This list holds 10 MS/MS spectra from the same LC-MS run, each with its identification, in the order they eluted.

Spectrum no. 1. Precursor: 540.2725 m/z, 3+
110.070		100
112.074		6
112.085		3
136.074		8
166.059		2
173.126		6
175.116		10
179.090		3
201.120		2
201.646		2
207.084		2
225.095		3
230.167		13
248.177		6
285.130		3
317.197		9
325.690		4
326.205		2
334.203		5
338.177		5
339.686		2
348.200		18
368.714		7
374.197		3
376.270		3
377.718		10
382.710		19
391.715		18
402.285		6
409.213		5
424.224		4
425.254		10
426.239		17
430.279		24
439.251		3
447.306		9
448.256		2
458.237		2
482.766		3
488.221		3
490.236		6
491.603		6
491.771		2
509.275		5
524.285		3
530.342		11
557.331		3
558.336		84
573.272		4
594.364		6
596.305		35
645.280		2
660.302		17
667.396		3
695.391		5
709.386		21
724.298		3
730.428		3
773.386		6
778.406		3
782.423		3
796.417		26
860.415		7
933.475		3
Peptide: [TMT6plex]-SIQHSISM[Oxidation]PAM[Oxidation]R (almost certain)
Calculated monoisotopic mass: 1617.8170 Da | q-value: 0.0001 | Precursor neutral mass: 1617.796 Da | Stretches of unproven order: P9-M11
Annotated peaks: 110.070 immonium H, 112.085 immonium R-17, 173.126 internal SI-28, 175.116 y1, 201.120 internal SI, 207.084 internal HS-18, 225.095 internal HS, 230.167 cleaved tag, 317.197 b1, 338.177 internal HSI, 339.686 b4-17(2+), 348.200 b4(2+), 382.710 b5-18(2+), 391.715 b5(2+), 402.285 a2, 426.239 y4-64, 430.279 b2, 439.251 b6-18(2+), 448.256 b6(2+), 482.766 b7-18(2+), 490.236 y4, 491.771 b7(2+), 530.342 a3, 558.336 b3, 573.272 y5-64, 660.302 y6-64, 667.396 a4, 695.391 b4, 724.298 y6, 773.386 y7-64, 782.423 b5, 860.415 y8-64

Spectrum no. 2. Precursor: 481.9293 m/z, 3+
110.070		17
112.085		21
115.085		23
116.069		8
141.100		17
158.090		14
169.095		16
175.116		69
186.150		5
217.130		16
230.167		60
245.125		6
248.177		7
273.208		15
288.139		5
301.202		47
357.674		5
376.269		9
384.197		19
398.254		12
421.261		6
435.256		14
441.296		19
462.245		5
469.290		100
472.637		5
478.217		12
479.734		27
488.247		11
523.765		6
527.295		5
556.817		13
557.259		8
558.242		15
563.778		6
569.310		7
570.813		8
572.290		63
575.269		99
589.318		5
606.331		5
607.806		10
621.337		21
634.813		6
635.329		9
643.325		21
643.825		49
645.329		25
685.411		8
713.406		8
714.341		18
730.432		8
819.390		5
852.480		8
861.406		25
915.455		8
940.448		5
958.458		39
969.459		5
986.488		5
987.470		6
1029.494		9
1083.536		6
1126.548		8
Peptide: [TMT6plex]-APAPFRPSSER (almost certain)
Calculated monoisotopic mass: 1442.7833 Da | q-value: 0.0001 | Organism: Mus musculus | Precursor neutral mass: 1442.766 Da | Stretches of unproven order: P4-F5
Annotated peaks: 112.085 immonium R-17, 141.100 internal PA-28, 158.090 y1-17, 169.095 internal PA, 175.116 y1, 217.130 internal PF-28, 230.167 cleaved tag, 245.125 internal PF, 273.208 a1, 288.139 y5(2+), 301.202 b1, 357.674 y6-17(2+), 398.254 b2, 435.256 b6(2+), 441.296 a3, 469.290 b3, 478.217 y4, 479.734 y8-17(2+), 488.247 y8(2+), 523.765 y9(2+), 527.295 b8(2+), 557.259 y5-18, 558.242 y5-17, 563.778 y10-17(2+), 569.310 internal PAPFR, 570.813 b9(2+), 572.290 y10(2+), 575.269 y5, 635.329 b10(2+), 685.411 a5, 713.406 b5, 714.341 y6-17, 852.480 b6-17, 861.406 y7-17, 958.458 y8-17, 1029.494 y9-17, 1126.548 y10-17

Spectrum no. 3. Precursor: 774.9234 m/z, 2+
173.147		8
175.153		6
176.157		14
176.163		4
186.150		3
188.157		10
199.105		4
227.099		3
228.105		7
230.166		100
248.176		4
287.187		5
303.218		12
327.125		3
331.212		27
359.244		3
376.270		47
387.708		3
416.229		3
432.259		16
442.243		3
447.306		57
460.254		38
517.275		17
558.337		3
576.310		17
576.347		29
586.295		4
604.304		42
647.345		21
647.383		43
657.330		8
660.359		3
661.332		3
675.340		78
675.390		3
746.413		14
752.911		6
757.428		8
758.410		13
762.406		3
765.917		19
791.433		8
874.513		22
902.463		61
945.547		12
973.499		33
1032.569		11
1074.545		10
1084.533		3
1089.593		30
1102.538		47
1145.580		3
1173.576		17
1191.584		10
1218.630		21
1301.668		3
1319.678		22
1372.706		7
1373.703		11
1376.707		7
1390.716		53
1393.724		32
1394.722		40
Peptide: [TMT6plex]-TEGSAVQAEAK[TMT6plex] (almost certain)
Calculated monoisotopic mass: 1547.8561 Da | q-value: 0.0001 | Organism: Mus musculus | Precursor neutral mass: 1547.832 Da | Stretches of unproven order: V6-Q7
Annotated peaks: 230.166 cleaved tag, 303.218 a1, 331.212 b1, 359.244 y1-17, 376.270 y1, 432.259 a2, 442.243 b2-18, 447.306 y2, 460.254 b2, 517.275 b3, 558.337 y3-18, 576.310 a4, 576.347 y3, 586.295 b4-18, 604.304 b4, 647.345 a5, 647.383 y4, 657.330 b5-18, 675.340 b5, 757.428 y5-18, 758.410 y5-17, 765.917 prec-18(2+), 874.513 y6, 902.463 b7, 945.547 y7, 973.499 b8, 1032.569 y8, 1074.545 a9, 1084.533 b9-18, 1089.593 y9, 1102.538 b9, 1145.580 a10, 1173.576 b10, 1218.630 y10

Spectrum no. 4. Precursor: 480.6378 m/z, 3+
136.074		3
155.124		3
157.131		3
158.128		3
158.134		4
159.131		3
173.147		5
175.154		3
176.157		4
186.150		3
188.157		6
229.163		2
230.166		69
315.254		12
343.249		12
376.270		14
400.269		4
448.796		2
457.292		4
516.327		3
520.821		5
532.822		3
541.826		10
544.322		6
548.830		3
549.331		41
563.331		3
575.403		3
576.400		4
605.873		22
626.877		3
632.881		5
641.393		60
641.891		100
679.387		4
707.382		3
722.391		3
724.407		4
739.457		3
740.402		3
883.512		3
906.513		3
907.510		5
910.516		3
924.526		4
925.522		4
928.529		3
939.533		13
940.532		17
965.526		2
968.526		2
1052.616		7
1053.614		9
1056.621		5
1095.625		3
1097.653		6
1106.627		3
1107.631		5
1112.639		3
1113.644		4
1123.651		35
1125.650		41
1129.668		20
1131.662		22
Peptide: [TMT6plex]-IGGSYK[TMT6plex]K[TMT6plex] (almost certain)
Calculated monoisotopic mass: 1438.9116 Da | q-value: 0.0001 | Organism: Mus musculus | Precursor neutral mass: 1438.892 Da | Stretches of unproven order: none
Annotated peaks: 136.074 immonium Y, 230.166 cleaved tag, 315.254 a1, 343.249 b1, 376.270 y1, 400.269 b2, 448.796 y3(2+), 457.292 b3, 516.327 a4, 520.821 y5(2+), 532.822 b6(2+), 544.322 b4, 549.331 y6(2+), 679.387 a5, 707.382 b5, 1097.653 y6

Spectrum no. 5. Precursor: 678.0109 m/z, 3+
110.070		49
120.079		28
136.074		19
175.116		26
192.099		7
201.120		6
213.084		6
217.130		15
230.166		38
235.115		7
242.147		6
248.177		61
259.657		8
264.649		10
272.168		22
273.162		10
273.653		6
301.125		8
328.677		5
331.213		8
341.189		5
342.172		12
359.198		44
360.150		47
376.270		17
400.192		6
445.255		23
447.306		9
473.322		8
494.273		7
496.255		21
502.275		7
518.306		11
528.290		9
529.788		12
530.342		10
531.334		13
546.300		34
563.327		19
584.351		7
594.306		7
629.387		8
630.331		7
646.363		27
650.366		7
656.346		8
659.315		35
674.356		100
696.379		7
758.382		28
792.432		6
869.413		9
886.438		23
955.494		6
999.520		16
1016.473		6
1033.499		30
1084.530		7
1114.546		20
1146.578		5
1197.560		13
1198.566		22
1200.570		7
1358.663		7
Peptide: [TMT6plex]-TNTQPFDLQVYHPSR (almost certain)
Calculated monoisotopic mass: 2031.0377 Da | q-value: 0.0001 | Organism: Mus musculus | Precursor neutral mass: 2031.011 Da | Stretches of unproven order: P5-F6, P13-S14
Annotated peaks: 110.070 immonium H, 120.079 immonium F, 136.074 immonium Y, 175.116 y1, 230.166 cleaved tag, 235.115 internal HP, 242.147 internal LQ, 301.125 internal YH, 331.213 b1, 341.189 y3-18, 342.172 y3-17, 359.198 y3, 360.150 internal PFD, 400.192 internal VYH, 445.255 b2, 496.255 y4, 518.306 a3, 528.290 b3-18, 546.300 b3, 646.363 a4, 656.346 b4-18, 659.315 y5, 674.356 b4, 758.382 y6, 869.413 y7-17, 886.438 y7, 999.520 y8, 1016.473 b7-17, 1033.499 b7, 1114.546 y9, 1146.578 b8, 1358.663 y11

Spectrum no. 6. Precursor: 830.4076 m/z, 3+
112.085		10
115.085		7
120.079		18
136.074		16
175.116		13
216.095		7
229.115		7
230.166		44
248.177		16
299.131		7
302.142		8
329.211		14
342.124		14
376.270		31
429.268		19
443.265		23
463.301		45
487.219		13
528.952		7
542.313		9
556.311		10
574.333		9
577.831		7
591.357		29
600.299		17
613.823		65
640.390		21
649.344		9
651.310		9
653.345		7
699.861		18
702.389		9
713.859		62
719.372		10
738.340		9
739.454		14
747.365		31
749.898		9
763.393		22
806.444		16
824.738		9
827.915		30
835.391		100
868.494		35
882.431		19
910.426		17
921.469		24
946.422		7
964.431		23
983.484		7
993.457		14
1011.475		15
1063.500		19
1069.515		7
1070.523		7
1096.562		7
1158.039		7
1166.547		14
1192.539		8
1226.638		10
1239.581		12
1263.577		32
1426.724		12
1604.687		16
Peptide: [TMT6plex]-SALRVEPEDAEVEPSNFAGSR (almost certain)
Calculated monoisotopic mass: 2488.2397 Da | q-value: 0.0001 | Organism: Mus musculus | Precursor neutral mass: 2488.201 Da | Stretches of unproven order: S1-R4, V5-E6, P7-E8, N16-S20
Annotated peaks: 112.085 immonium R-17, 120.079 immonium F, 175.116 y1, 216.095 internal AGS, 229.115 internal VE, 230.166 cleaved tag, 299.131 internal PSN, 302.142 y3-17, 329.211 b4(2+), 342.124 internal PED, 443.265 b6(2+), 556.311 b8(2+), 613.823 b9(2+), 640.390 b4-17, 649.344 b10(2+), 651.310 y6, 713.859 b11(2+), 738.340 y7, 739.454 b5-17, 763.393 b12(2+), 824.738 prec-17(3+), 827.915 b13(2+), 835.391 y8, 868.494 b6-17, 946.422 y9-18, 964.431 y9, 1063.500 y10, 1192.539 y11, 1226.638 b9, 1263.577 y12, 1426.724 b11, 1604.687 y15

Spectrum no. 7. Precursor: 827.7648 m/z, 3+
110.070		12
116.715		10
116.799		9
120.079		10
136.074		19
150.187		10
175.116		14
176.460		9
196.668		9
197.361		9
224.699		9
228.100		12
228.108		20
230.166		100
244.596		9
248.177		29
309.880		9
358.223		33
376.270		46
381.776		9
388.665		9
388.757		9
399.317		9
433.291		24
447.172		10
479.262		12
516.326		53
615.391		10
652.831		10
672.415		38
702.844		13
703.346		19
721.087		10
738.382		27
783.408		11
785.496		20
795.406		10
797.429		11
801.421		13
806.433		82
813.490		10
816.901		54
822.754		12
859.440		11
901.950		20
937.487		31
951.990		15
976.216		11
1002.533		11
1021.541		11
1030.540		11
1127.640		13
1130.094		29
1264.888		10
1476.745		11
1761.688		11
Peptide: [TMT6plex]-QISNERGFENVELGVM[Oxidation]GK[TMT6plex] (highly likely)
Calculated monoisotopic mass: 2480.3099 Da | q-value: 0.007 | Precursor neutral mass: 2480.273 Da | Stretches of unproven order: I2-E5, G7-N10, V11-E12, L13-G14, V15-M16
Annotated peaks: 120.079 immonium F, 230.166 cleaved tag, 358.223 b1, 376.270 y1, 433.291 y2, 479.262 b6(2+), 516.326 y3-64, 615.391 y4-64, 672.415 y5-64, 702.844 b10(2+), 703.346 b10(2+) isotope, 783.408 b5-18, 785.496 y6-64, 801.421 b5, 806.433 prec-64(3+), 816.901 b12(2+), 901.950 b14(2+), 1127.640 y9-64

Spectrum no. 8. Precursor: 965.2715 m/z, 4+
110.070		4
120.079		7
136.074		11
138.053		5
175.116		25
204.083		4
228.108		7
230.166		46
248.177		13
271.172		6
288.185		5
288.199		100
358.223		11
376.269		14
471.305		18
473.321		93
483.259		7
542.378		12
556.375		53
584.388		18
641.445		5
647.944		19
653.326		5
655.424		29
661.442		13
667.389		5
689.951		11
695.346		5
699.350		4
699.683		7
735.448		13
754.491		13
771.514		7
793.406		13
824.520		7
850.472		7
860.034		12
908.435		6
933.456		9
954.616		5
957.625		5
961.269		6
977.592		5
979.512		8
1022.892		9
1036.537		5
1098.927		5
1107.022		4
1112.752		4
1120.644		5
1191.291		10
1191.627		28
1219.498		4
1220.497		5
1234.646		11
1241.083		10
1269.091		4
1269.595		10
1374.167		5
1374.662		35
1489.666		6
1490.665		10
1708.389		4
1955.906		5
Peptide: [TMT6plex]-GALLAVK[TMT6plex]PLGPTAAFSASQIPSEREDVQYDLR (highly likely)
Calculated monoisotopic mass: 3857.1093 Da | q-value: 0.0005 | Organism: Mus musculus | Precursor neutral mass: 3857.057 Da | Stretches of unproven order: P8-L9, P11-A13, F15-E25, V27-D30
Annotated peaks: 120.079 immonium F, 136.074 immonium Y, 175.116 y1, 230.166 cleaved tag, 271.172 y2-17, 288.199 y2, 358.223 b2, 471.305 b3, 556.375 b7(2+), 584.388 b4, 641.445 internal LAVK[TMT6plex], 655.424 b5, 661.442 b9(2+), 689.951 b10(2+), 754.491 b6, 793.406 y6, 824.520 b13(2+), 860.034 b14(2+), 908.435 y7, 1191.291 y31(3+), 1191.627 y31(3+) isotope, 1269.091 y23(2+), 1269.595 y23(2+) isotope, 1374.167 y25(2+), 1489.666 y12-17, 1490.665 y12-17 isotope

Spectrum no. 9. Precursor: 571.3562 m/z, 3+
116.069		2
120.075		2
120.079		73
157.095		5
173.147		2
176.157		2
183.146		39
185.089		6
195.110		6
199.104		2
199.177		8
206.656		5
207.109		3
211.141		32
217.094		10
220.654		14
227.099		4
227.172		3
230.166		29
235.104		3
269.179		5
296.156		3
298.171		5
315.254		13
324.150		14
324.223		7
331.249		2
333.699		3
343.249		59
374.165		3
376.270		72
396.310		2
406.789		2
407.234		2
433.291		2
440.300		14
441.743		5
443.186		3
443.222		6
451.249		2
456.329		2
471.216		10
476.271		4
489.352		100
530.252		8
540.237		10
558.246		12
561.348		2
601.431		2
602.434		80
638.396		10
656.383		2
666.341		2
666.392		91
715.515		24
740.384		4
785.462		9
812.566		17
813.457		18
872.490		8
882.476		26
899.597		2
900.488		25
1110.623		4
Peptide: [TMT6plex]-LPPEFSPLIIK[TMT6plex] (almost certain)
Calculated monoisotopic mass: 1711.0690 Da | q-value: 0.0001 | Organism: Mus musculus | Precursor neutral mass: 1711.047 Da | Stretches of unproven order: P3-E4
Annotated peaks: 120.079 immonium F, 157.095 internal SP-28, 183.146 internal PL-28, 185.089 internal SP, 195.110 internal PP, 199.104 internal PE-28, 199.177 internal LI-28, 207.109 internal FS-28, 211.141 internal PL, 217.094 internal FS-18, 227.099 internal PE, 227.172 internal LI, 230.166 cleaved tag, 235.104 internal FS, 298.171 internal SPL, 315.254 a1, 324.150 internal PPE, 324.223 internal PLI, 343.249 b1, 374.165 internal PEF, 376.270 y1, 406.789 y5(2+), 440.300 b2, 471.216 internal PPEF, 489.352 y2, 558.246 internal PPEFS, 602.434 y3, 638.396 a4, 666.392 b4, 715.515 y4, 785.462 a5, 812.566 y5, 813.457 b5, 872.490 a6, 882.476 b6-18, 899.597 y6, 900.488 b6, 1110.623 b8

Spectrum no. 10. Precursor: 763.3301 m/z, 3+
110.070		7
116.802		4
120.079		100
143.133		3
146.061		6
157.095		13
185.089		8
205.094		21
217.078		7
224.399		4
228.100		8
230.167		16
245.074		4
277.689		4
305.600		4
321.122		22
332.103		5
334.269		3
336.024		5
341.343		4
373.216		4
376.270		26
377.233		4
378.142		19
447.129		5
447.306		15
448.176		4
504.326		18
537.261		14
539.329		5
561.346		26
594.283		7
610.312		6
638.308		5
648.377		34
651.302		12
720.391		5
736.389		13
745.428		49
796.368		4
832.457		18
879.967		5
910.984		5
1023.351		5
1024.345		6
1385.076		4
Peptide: [Acetyl]-MFGAGDEDDTDFLSPSGGAK[TMT6plex] (highly likely)
Calculated monoisotopic mass: 2287.0153 Da | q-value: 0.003 | Organism: Mus musculus | Precursor neutral mass: 2286.968 Da | Stretches of unproven order: M1-F2, A4-L13
Annotated peaks: 120.079 immonium F, 146.061 a1, 157.095 internal SP-28, 185.089 internal SP, 205.094 internal FG, 217.078 internal DT, 230.167 cleaved tag, 245.074 internal DE, 321.122 b2, 332.103 internal DDT, 373.216 y6(2+), 376.270 y1, 378.142 b3, 447.129 internal DDTD, 447.306 y2, 504.326 y3, 561.346 y4, 648.377 y5, 745.428 y6, 832.457 y7

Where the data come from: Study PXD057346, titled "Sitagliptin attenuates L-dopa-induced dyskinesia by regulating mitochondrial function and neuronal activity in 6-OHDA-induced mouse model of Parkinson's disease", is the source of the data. Sample from Mus musculus. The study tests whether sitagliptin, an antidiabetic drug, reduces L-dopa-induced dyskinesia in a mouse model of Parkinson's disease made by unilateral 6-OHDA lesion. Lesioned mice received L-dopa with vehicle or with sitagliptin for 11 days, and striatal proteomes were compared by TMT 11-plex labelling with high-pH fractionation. Striatal proteins digested on S-Trap with trypsin/LysC, TMT 11-plex labelled, pooled, high-pH reversed-phase fractionated into 24 fractions; nanoLC on C18 with Orbitrap Exploris 240 plus FAIMS Pro (CV -45/-60), HCD MS/MS. Recorded for this sample: run type: fraction series; material: striatum; mixed conditions: vehicle + L-dopa and sitagliptin + L-dopa; fraction: fraction 01. The peptides come from proteins digested with trypsin. Which instrument and fragmentation? Orbitrap Exploris 240 and HCD.